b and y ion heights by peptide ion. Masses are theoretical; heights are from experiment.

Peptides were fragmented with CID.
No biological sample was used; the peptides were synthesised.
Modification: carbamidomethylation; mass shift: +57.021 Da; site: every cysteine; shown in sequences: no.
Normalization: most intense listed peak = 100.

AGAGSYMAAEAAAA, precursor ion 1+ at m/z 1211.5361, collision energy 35
#1 574.2831 : 1% [y7]
#2 638.2603 : 2% [b7]
#3 705.3236 : 2% [y8]
#4 709.2974 : 5% [b8]
#5 780.3345 : 7% [b9]
#6 909.3771 : 18% [b10]
#7 980.4142 : 39% [b11]
#8 1051.4513 : 80% [b12]
#9 1122.4884 : 100% [b13]

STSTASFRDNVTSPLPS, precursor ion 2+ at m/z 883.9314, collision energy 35
#1 316.1867 : 3% [y3]
#2 413.2395 : 38% [y4]
#3 448.2038 : 1% [b5]
#4 500.2715 : 31% [y5]
#5 534.2413 : 1% [b10^2]
#6 535.2358 : 4% [b6]
#7 583.7755 : 3% [b11^2]
#8 601.3192 : 19% [y6]
#9 634.2993 : 2% [b12^2]
#10 660.3331 : 4% [y12^2]
#11 677.8153 : 5% [b13^2]
#12 682.3043 : 24% [b7]
#13 695.8517 : 3% [y13^2]
#14 700.3876 : 8% [y7]
#15 726.3417 : 14% [b14^2]
#16 746.3755 : 5% [y14^2]
#17 782.8837 : 100% [b15^2]
#18 789.8915 : 6% [y15^2]
#19 814.4305 : 7% [y8]
#20 831.4101 : 48% [b16^2]
#21 838.4053 : 10% [b8]
#22 840.4154 : 7% [y16^2]
#23 929.4575 : 5% [y9]
#24 953.4323 : 7% [b9]
#25 1067.4752 : 8% [b10]
#26 1085.5586 : 11% [y10]
#27 1166.5437 : 70% [b11]
#28 1232.6270 : 6% [y11]
#29 1267.5913 : 54% [b12]
#30 1319.6591 : 14% [y12]
#31 1354.6233 : 96% [b13]
#32 1390.6962 : 2% [y13]
#33 1451.6761 : 2% [b14]
#34 1564.7601 : 88% [b15]

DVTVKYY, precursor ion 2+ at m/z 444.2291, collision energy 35
#1 182.0812 : 6% [y1]
#2 215.1026 : 31% [b2]
#3 316.1503 : 8% [b3]
#4 337.1814 : 3% [y5^2]
#5 345.1445 : 5% [y2]
#6 415.2187 : 3% [b4]
#7 473.2395 : 6% [y3]
#8 543.3137 : 2% [b5]
#9 572.3079 : 13% [y4]
#10 673.3555 : 100% [y5]
#11 706.3770 : 9% [b6]

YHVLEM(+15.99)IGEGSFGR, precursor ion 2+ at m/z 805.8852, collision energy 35
#1 301.1295 : 65% [b2]
#2 355.1668 : 2% [y7^2]
#3 379.2088 : 10% [y3]
#4 400.1979 : 65% [b3]
#5 466.2408 : 10% [y4]
#6 480.2364 : 2% [b8^2]
#7 485.2266 : 5% [y9^2]
#8 513.2820 : 18% [b4]
#9 523.2623 : 40% [y5]
#10 544.7577 : 12% [b9^2]
#11 549.7479 : 5% [y10^2]
#12 606.2899 : 18% [y11^2]
#13 616.7844 : 5% [b11^2]
#14 642.3246 : 45% [b5]
#15 652.3049 : 20% [y6]
#16 655.8241 : 8% [y12^2]
#17 690.3187 : 10% [b12^2]
#18 709.3264 : 88% [y7]
#19 718.8294 : 5% [b13^2]
#20 724.3536 : 40% [y13^2]
#21 789.3600 : 40% [b6]
#22 822.4105 : 30% [y8]
#23 902.4440 : 52% [b7]
#24 959.4655 : 18% [b8]
#25 969.4459 : 48% [y9]
#26 1088.5081 : 27% [b9]
#27 1098.4884 : 65% [y10]
#28 1145.5295 : 8% [b10]
#29 1211.5725 : 100% [y11]
#30 1232.5616 : 8% [b11]
#31 1310.6409 : 98% [y12]
#32 1379.6300 : 8% [b12]
#33 1436.6515 : 12% [b13]

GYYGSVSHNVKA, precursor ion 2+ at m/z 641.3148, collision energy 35
#1 218.1499 : 10% [y2]
#2 221.0921 : 5% [b2]
#3 317.2183 : 4% [y3]
#4 384.1554 : 6% [b3]
#5 421.2299 : 3% [y8^2]
#6 431.2613 : 15% [y4]
#7 441.1768 : 11% [b4]
#8 449.7407 : 8% [y9^2]
#9 483.2092 : 2% [b9^2]
#10 528.2089 : 10% [b5]
#11 531.2723 : 79% [y10^2]
#12 532.7434 : 6% [b10^2]
#13 568.3202 : 17% [y5]
#14 596.7909 : 6% [b11^2]
#15 612.8040 : 9% [y11^2]
#16 627.2773 : 4% [b6]
#17 655.3522 : 36% [y6]
#18 714.3093 : 2% [b7]
#19 754.4206 : 19% [y7]
#20 841.4526 : 20% [y8]
#21 851.3682 : 11% [b8]
#22 898.4741 : 52% [y9]
#23 965.4112 : 13% [b9]
#24 1061.5375 : 14% [y10]
#25 1064.4796 : 100% [b10]

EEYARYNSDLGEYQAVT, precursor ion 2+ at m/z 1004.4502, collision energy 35
#1 418.2296 : 2% [y4]
#2 581.2930 : 3% [y5]
#3 649.2940 : 6% [b5]
#4 649.7860 : 2% [b11^2]
#5 714.3073 : 1% [b12^2]
#6 767.3570 : 3% [y7]
#7 793.8759 : 2% [y14^2]
#8 795.8390 : 3% [b13^2]
#9 812.3574 : 3% [b6]
#10 859.8683 : 13% [b14^2]
#11 875.4076 : 2% [y15^2]
#12 880.4411 : 8% [y8]
#13 895.3868 : 61% [b15^2]
#14 926.4003 : 8% [b7]
#15 944.9210 : 100% [b16^2]
#16 1013.4323 : 2% [b8]
#17 1082.5000 : 2% [y10]
#18 1128.4592 : 7% [b9]
#19 1196.5430 : 2% [y11]
#20 1241.5433 : 17% [b10]
#21 1298.5648 : 4% [b11]
#22 1359.6063 : 2% [y12]
#23 1427.6074 : 11% [b12]
#24 1515.7074 : 1% [y13]
#25 1590.6707 : 6% [b13]
#26 1718.7292 : 3% [b14]

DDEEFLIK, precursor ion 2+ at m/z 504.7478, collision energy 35
#1 147.1128 : 10% [y1]
#2 231.0612 : 41% [b2]
#3 260.1969 : 27% [y2]
#4 325.1996 : 1% [y5^2]
#5 360.1038 : 17% [b3]
#6 373.2809 : 24% [y3]
#7 389.7209 : 4% [y6^2]
#8 447.2344 : 11% [y7^2]
#9 489.1464 : 32% [b4]
#10 520.3494 : 36% [y4]
#11 636.2148 : 13% [b5]
#12 649.3920 : 63% [y5]
#13 749.2988 : 33% [b6]
#14 778.4345 : 100% [y6]
#15 862.3829 : 45% [b7]
#16 893.4615 : 2% [y7]

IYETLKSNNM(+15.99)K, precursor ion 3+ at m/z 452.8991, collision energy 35
#1 277.1547 : 11% [b2]
#2 406.1973 : 2% [b3]
#3 425.7262 : 4% [y7^2]
#4 476.2500 : 11% [y8^2]
#5 522.2341 : 1% [y4]
#6 532.2745 : 8% [b9^2]
#7 540.7713 : 100% [y9^2]
#8 609.2661 : 2% [y5]
#9 622.3030 : 38% [y10^2]

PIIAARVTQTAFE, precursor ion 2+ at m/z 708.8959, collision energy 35
#1 211.1441 : 3% [b2]
#2 295.1288 : 48% [y2]
#3 324.2282 : 4% [b3]
#4 366.1660 : 4% [y3]
#5 395.2653 : 3% [b4]
#6 466.3024 : 3% [b5]
#7 467.2137 : 29% [y4]
#8 476.2484 : 6% [y8^2]
#9 511.7669 : 2% [y9^2]
#10 526.3166 : 20% [b10^2]
#11 561.8351 : 89% [b11^2]
#12 595.2722 : 14% [y5]
#13 603.8275 : 3% [y11^2]
#14 622.4035 : 11% [b6]
#15 635.3693 : 43% [b12^2]
#16 660.3695 : 2% [y12^2]
#17 696.3199 : 5% [y6]
#18 721.4719 : 18% [b7]
#19 795.3883 : 3% [y7]
#20 822.5196 : 30% [b8]
#21 950.5782 : 68% [b9]
#22 951.4894 : 34% [y8]
#23 1022.5266 : 6% [y9]
#24 1051.6259 : 19% [b10]
#25 1093.5636 : 9% [y10]
#26 1122.6630 : 100% [b11]
#27 1206.6477 : 11% [y11]
#28 1269.7313 : 3% [b12]

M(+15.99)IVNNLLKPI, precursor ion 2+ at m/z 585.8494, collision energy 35
#1 229.1547 : 70% [y2]
#2 261.1267 : 7% [b2]
#3 357.2496 : 35% [y3]
#4 360.1952 : 11% [b3]
#5 455.7896 : 15% [y8^2]
#6 470.3337 : 24% [y4]
#7 471.7757 : 13% [b8^2]
#8 474.2381 : 7% [b4]
#9 512.3317 : 11% [y9^2]
#10 520.3021 : 59% [b9^2]
#11 697.4607 : 7% [y6]
#12 701.3651 : 13% [b6]
#13 811.5036 : 15% [y7]
#14 814.4492 : 46% [b7]
#15 910.5720 : 39% [y8]
#16 942.5441 : 100% [b8]
#17 1039.5969 : 11% [b9]

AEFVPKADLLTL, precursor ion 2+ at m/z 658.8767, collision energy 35
#1 201.0870 : 3% [b2]
#2 233.1496 : 22% [y2]
#3 346.2336 : 2% [y3]
#4 348.1554 : 21% [b3]
#5 447.2238 : 35% [b4]
#6 486.2635 : 1% [b9^2]
#7 542.8055 : 16% [b10^2]
#8 544.2766 : 3% [b5]
#9 558.8368 : 5% [y10^2]
#10 593.3293 : 100% [b11^2]
#11 743.4086 : 1% [b7]
#12 858.4356 : 3% [b8]
#13 870.5295 : 63% [y8]
#14 969.5979 : 6% [y9]
#15 971.5197 : 9% [b9]
#16 1084.6038 : 60% [b10]
#17 1116.6664 : 7% [y10]
#18 1185.6514 : 2% [b11]

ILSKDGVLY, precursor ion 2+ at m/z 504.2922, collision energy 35
#1 182.0812 : 15% [y1]
#2 227.1754 : 28% [b2]
#3 295.1652 : 10% [y2]
#4 314.2074 : 2% [b3]
#5 357.2133 : 1% [b7^2]
#6 391.2082 : 3% [y7^2]
#7 413.7553 : 4% [b8^2]
#8 442.3024 : 1% [b4]
#9 447.7502 : 3% [y8^2]
#10 694.3770 : 3% [y6]
#11 713.4192 : 15% [b7]
#12 781.4091 : 100% [y7]
#13 826.5033 : 33% [b8]
#14 894.4931 : 5% [y8]

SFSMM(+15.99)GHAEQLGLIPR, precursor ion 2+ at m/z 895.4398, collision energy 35
#1 272.1717 : 36% [y2]
#2 385.2558 : 55% [y3]
#3 497.6915 : 9% [b9^2]
#4 498.3398 : 18% [y4]
#5 555.3613 : 73% [y5]
#6 668.4454 : 64% [y6]
#7 669.3533 : 55% [y12^2]
#8 703.3156 : 18% [b13^2]
#9 734.8736 : 27% [y13^2]
#10 759.8576 : 18% [b14^2]
#11 778.3896 : 100% [y14^2]
#12 794.2960 : 45% [b7]
#13 796.5040 : 64% [y7]
#14 851.9238 : 18% [y15^2]
#15 865.3331 : 55% [b8]
#16 925.5466 : 64% [y8]
#17 994.3757 : 36% [b9]
#18 996.5837 : 100% [y9]
#19 1122.4343 : 27% [b10]
#20 1133.6426 : 27% [y10]
#21 1190.6641 : 91% [y11]
#22 1235.5183 : 36% [b11]
#23 1292.5398 : 18% [b12]
#24 1337.6995 : 9% [y12]
#25 1405.6239 : 73% [b13]
#26 1518.7080 : 100% [b14]
#27 1615.7607 : 27% [b15]

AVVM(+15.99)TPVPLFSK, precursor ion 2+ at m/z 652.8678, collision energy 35
#1 234.1448 : 8% [y2]
#2 270.1812 : 4% [b3]
#3 381.2133 : 10% [y3]
#4 417.2166 : 10% [b4]
#5 494.2973 : 4% [y4]
#6 518.2643 : 35% [b5]
#7 567.8150 : 100% [y10^2]
#8 591.3501 : 54% [y5]
#9 615.3171 : 6% [b6]
#10 617.3492 : 8% [y11^2]
#11 714.3855 : 19% [b7]
#12 787.4713 : 63% [y7]
#13 888.5189 : 33% [y8]
#14 924.5223 : 6% [b9]
#15 1035.5543 : 21% [y9]
#16 1071.5907 : 17% [b10]
#17 1134.6228 : 6% [y10]
#18 1158.6228 : 2% [b11]